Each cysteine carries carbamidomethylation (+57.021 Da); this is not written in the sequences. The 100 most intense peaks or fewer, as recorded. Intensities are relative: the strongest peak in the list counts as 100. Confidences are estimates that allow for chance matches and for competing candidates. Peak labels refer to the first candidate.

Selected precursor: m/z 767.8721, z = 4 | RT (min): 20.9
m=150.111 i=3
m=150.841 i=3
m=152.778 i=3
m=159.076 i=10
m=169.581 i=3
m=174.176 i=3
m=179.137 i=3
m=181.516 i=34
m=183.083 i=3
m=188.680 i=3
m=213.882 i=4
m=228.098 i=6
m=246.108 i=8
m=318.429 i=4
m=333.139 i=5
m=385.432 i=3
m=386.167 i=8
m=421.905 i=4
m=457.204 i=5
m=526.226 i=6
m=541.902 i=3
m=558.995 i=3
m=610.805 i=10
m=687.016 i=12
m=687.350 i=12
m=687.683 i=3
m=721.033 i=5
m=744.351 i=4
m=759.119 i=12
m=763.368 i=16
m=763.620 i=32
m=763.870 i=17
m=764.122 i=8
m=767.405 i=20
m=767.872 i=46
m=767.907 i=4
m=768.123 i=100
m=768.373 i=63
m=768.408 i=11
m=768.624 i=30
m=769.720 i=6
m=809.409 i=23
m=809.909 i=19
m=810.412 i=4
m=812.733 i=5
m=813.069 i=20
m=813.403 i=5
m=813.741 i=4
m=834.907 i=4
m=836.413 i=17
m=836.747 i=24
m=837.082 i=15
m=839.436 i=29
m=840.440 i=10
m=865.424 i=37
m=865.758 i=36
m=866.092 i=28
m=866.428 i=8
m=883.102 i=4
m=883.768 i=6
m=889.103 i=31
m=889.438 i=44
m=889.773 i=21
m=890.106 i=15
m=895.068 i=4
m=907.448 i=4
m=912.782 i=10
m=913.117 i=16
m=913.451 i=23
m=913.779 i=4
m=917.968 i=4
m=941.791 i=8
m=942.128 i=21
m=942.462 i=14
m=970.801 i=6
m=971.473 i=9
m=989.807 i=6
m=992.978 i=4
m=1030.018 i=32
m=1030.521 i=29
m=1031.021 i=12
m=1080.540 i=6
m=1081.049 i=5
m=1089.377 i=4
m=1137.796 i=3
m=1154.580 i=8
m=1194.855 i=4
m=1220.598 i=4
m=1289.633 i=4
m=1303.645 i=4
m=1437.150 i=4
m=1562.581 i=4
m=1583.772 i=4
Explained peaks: y8 at 839.436 | y15++ at 809.409 | y19++ at 1030.018 | y19+++ at 687.016 | y20++ at 1080.540 | y21+++ at 769.720 | y22+++ at 812.733 | y23+++ at 836.413 | y24+++ at 865.424 | y25+++ at 889.103 | y26+++ at 912.782 | y28+++ at 970.801 | y29+++ at 989.807 | b2 at 159.076 | b3 at 246.108 | b4 at 333.139 | b3-H2O at 228.098 | b5-H2O at 386.167 | b6-H2O at 457.204 | p-H2O++++ at 763.368 | p-NH3++++ at 763.620 | p++++ at 767.872 | y19+++ iso1 at 687.350 | y19+++ iso2 at 687.683 | p-NH3++++ iso1 at 763.870 | p-NH3++++ iso2 at 764.122 | p++++ iso1 at 768.123 | p++++ iso2 at 768.373 | p++++ iso3 at 768.624 | y15++ iso1 at 809.909 | y15++ iso2 at 810.412 | y23+++ iso1 at 836.747 | y23+++ iso2 at 837.082 | y8 iso1 at 840.440 | y24+++ iso1 at 865.758 | y24+++ iso2 at 866.092 | y24+++ iso3 at 866.428 | y25+++ iso1 at 889.438 | y25+++ iso2 at 889.773 | y25+++ iso3 at 890.106 | y26+++ iso1 at 913.117 | y26+++ iso2 at 913.451 | y26+++ iso3 at 913.779 | y19++ iso1 at 1030.521 | y19++ iso2 at 1031.021 | y20++ iso1 at 1081.049
Call: TGSSAASAEFTPESKPANRQPDPQAPEAAR, highly likely, 90%
Mods: none
Elemental formula: C128H202N40O48
Precursor error: -0.1 ppm
Backbone bonds with an ion: 13 of 29
Protein: Uncharacterized protein (CHLRE_05g241900v5, A0A2K3DSJ4)
Residues: 24-53
Neutral mass: 3067.459 Da

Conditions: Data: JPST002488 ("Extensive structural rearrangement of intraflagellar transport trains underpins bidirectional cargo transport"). The sample derives from Chlamydomonas reinhardtii. Deciliated cilia cross-linked in situ with 1 mM DSSO, acetone precipitated, reduced, alkylated, digested with trypsin/LysC, C18 desalted, fractionated by Superdex 30 size exclusion chromatography; Orbitrap Eclipse LC-MS with FAIMS at several compensation voltages. Recorded for this sample: strain: CC-4422 (dhc1b-3, mt+); genotype: dhc1b-3 temperature-sensitive dynein-2 heavy chain mutant; material: cilia; treatment: 34 °C for 10 hours, in situ DSSO cross-linking; medium: Tris-acetate-phosphate (TAP); extract: DSSO cross-linked peptides, size exclusion chromatography fraction; fraction: SEC C4. Digest: trypsin. Instrument = Orbitrap Eclipse.